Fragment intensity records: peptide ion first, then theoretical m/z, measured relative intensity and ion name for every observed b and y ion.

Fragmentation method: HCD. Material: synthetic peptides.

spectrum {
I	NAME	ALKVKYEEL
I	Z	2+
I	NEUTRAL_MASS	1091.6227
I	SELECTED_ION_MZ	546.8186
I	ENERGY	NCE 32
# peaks
132.1019:400 [y1]
185.1284:300 [b2]
261.1445:100 [y2]
313.2234:120 [b3]
390.1871:30 [y3]
412.2918:350 [b4]
416.7500:70 [b7^2+]
454.7580:669 [y7^2+]
481.2713:210 [b8^2+]
511.3000:220 [y8^2+]
540.3868:60 [b5]
553.2504:90 [y4]
681.3454:460 [y5]
703.4501:80 [b6]
780.4138:779 [y6]
832.4927:170 [b7]
908.5088:999 [y7]
961.5353:210 [b8]
1021.5928:40 [y8]
}

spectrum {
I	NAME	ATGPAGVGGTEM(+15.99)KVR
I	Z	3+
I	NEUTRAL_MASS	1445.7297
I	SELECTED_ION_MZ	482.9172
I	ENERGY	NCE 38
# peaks
173.0921:303 [b2]
175.1190:446 [y1]
274.1874:232 [y2]
275.1625:54 [y4^2+]
390.2076:71 [y6^2+]
402.2823:268 [y3]
418.7184:125 [y7^2+]
447.2291:660 [y8^2+]
496.7633:196 [y9^2+]
525.2740:339 [y10^2+]
549.3177:214 [y4]
560.7926:339 [y11^2+]
609.3190:71 [y12^2+]
637.8297:54 [y13^2+]
678.3604:178 [y5]
779.4080:107 [y6]
836.4294:214 [y7]
893.4509:999 [y8]
992.5193:71 [y9]
1049.5408:178 [y10]
1120.5779:107 [y11]
}

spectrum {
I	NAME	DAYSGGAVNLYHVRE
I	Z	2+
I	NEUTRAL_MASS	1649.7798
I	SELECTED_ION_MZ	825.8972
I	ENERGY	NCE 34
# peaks
148.0604:20 [y1]
187.0713:450 [b2]
304.1616:609 [y2]
350.1347:490 [b3]
403.2299:490 [y3]
437.1667:140 [b4]
465.7432:80 [y7^2+]
494.1881:30 [b5]
515.2775:100 [y8^2+]
540.2889:999 [y4]
550.7960:50 [y9^2+]
551.2096:130 [b6]
579.3067:80 [y10^2+]
607.8174:140 [y11^2+]
622.2467:180 [b7]
651.3335:260 [y12^2+]
703.3522:849 [y5]
721.3151:70 [b8]
732.8651:120 [y13^2+]
752.3706:30 [b14^2+]
768.3837:30 [y14^2+]
816.4363:390 [y6]
835.3581:20 [b9]
930.4792:989 [y7]
948.4421:50 [b10]
1029.5476:539 [y8]
1100.5847:210 [y9]
1157.6062:350 [y10]
1214.6277:689 [y11]
1248.5643:20 [b12]
1301.6597:679 [y12]
1464.7230:30 [y13]
}

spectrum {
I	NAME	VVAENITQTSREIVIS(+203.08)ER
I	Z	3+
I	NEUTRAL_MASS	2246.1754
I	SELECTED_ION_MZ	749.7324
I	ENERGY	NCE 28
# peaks
175.1190:10 [y1]
199.1441:230 [b2]
270.1812:50 [b3]
399.2238:10 [b4]
513.2667:10 [b5]
646.3463:20 [y9^2+]
664.8439:10 [b12^2+]
696.8701:30 [y10^2+]
707.3570:30 [y4]
760.8994:40 [y11^2+]
806.4254:40 [y5]
811.4232:200 [y12^2+]
867.9653:100 [y13^2+]
924.9867:240 [y14^2+]
989.5080:210 [y15^2+]
1025.0266:999 [y16^2+]
1074.5608:70 [y17^2+]
}

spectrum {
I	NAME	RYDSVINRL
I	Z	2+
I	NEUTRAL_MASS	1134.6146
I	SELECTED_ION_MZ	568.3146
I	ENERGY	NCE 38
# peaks
132.1019:80 [y1]
288.2030:80 [y2]
320.1717:130 [b2]
367.6952:10 [b6^2+]
402.2459:120 [y3]
435.1987:979 [b3]
502.7672:330 [b8^2+]
515.3300:120 [y4]
522.2307:400 [b4]
614.3984:100 [y5]
621.2991:999 [b5]
701.4304:879 [y6]
734.3832:549 [b6]
816.4574:350 [y7]
848.4261:410 [b7]
979.5208:320 [y8]
}

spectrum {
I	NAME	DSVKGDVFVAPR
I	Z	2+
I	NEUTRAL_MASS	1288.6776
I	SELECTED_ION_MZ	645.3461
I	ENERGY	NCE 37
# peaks
175.1190:60 [y1]
203.0663:170 [b2]
272.1717:130 [y2]
343.2088:150 [y3]
442.2773:110 [y4]
487.2511:30 [b5]
494.7823:280 [y9^2+]
544.3166:20 [y10^2+]
587.8326:20 [y11^2+]
589.3456:250 [y5]
602.2780:30 [b6]
688.4141:480 [y6]
701.3464:10 [b7]
803.4410:160 [y7]
860.4625:999 [y8]
988.5574:330 [y9]
1087.6259:30 [y10]
}

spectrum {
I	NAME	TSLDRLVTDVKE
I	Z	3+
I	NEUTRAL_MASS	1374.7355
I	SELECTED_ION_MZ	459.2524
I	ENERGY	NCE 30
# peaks
148.0604:220 [y1]
189.0870:569 [b2]
276.1554:789 [y2]
287.1532:60 [b5^2+]
296.1529:60 [y5^2+]
343.6952:50 [b6^2+]
375.2238:729 [y3]
393.2294:20 [b7^2+]
480.2797:120 [y8^2+]
490.2508:140 [y4]
537.7931:330 [y9^2+]
573.2991:160 [b5]
591.2985:390 [y5]
594.3351:999 [y10^2+]
637.8512:849 [y11^2+]
686.3832:230 [b6]
690.3668:50 [y6]
785.4516:70 [b7]
803.4509:30 [y7]
1001.5262:150 [b9]
}

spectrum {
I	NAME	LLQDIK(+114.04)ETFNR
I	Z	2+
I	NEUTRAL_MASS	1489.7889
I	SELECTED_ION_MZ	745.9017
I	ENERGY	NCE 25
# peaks
175.1190:110 [y1]
227.1754:190 [b2]
289.1619:120 [y2]
355.2340:170 [b3]
436.2303:220 [y3]
470.2609:390 [b4]
537.2780:330 [y4]
583.3450:210 [b5]
632.8177:999 [y9^2+]
666.3206:500 [y5]
689.3597:509 [y10^2+]
825.4828:170 [b6]
908.4584:979 [y6]
954.5255:90 [b7]
1021.5425:230 [y7]
1055.5731:100 [b8]
1136.5695:749 [y8]
1202.6416:90 [b9]
1264.6281:430 [y9]
}

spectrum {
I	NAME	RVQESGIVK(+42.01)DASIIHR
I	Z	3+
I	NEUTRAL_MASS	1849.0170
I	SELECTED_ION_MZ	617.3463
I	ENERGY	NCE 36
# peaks
175.1190:360 [y1]
300.6586:20 [b5^2+]
312.1779:220 [y2]
313.1927:30 [y5^2+]
348.7112:30 [y6^2+]
384.2354:60 [b3]
425.2619:310 [y3]
491.2774:110 [y8^2+]
513.2780:80 [b4]
538.3460:180 [y4]
540.8116:30 [y9^2+]
600.3100:80 [b5]
613.3304:20 [b11^2+]
625.3780:500 [y5]
657.3315:749 [b6]
696.4152:649 [y6]
770.4155:899 [b7]
811.4421:999 [y7]
869.4839:609 [b8]
981.5476:539 [y8]
1039.5895:50 [b9]
1080.6160:180 [y9]
1154.6165:100 [b10]
}

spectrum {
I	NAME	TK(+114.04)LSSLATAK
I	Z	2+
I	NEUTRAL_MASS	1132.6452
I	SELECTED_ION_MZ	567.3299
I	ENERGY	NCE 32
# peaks
147.1128:90 [y1]
218.1499:90 [y2]
319.1976:140 [y3]
344.1928:190 [b2]
390.2347:80 [y4]
457.2769:140 [b3]
503.3188:30 [y5]
516.8060:130 [y9^2+]
544.3090:20 [b4]
590.3508:110 [y6]
631.3409:20 [b5]
677.3828:519 [y7]
744.4250:30 [b6]
790.4669:999 [y8]
815.4622:30 [b7]
916.5098:20 [b8]
1032.6047:30 [y9]
}